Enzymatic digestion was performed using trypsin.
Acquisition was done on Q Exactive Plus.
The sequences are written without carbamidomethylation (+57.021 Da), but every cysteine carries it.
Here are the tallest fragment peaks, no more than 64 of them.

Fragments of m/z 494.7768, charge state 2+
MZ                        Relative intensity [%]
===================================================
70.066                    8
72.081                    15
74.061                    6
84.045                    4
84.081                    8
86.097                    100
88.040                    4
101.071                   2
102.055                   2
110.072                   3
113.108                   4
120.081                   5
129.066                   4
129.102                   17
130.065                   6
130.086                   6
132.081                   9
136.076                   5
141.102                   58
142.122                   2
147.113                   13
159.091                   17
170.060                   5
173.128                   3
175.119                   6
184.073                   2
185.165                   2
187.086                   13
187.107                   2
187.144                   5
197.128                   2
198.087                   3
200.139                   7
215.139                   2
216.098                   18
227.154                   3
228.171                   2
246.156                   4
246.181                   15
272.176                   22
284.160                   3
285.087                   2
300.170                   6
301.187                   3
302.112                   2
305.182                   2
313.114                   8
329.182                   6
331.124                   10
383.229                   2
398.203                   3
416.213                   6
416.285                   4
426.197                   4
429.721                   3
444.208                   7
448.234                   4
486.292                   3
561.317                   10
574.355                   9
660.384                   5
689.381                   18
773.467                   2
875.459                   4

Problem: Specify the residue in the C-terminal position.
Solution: Lysine, written K.

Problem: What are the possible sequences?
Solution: LWDGTGIVK
Posterior probability: 99%
Close rivals: none close

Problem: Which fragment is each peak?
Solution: 147.113 (y1) | 246.181 (y2) | 416.285 (y4) | 574.355 (y6) | 689.381 (y7) | 875.459 (y8) | 300.170 (b2) | 129.102 (y1-H2O) | 130.086 (y1-NH3) | 228.171 (y2-H2O) | 429.721 (y8-NH3(2+)) | 272.176 (a2) | 198.087 (internal-GTG-H2O) | 216.098 (internal-GTG) | 302.112 (internal-WD) | 329.182 (internal-GTGI) | 331.124 (internal-DGTG) | 72.081 (immonium V) | 74.061 (immonium T) | 84.081 (immonium K-NH3) | 86.097 (immonium L/I) | 88.040 (immonium D) | 159.091 (immonium W)

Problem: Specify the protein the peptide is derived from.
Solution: Interleukin 4 induced 1 (IL4I1, A0AC11BKJ6), residues 499 to 507 (not unique: other genes encoding it, 1).

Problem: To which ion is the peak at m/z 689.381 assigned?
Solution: Ion: y7. m/z: 689.381. Corresponds to the last 7 residues (DGTGIVK), charge 1+.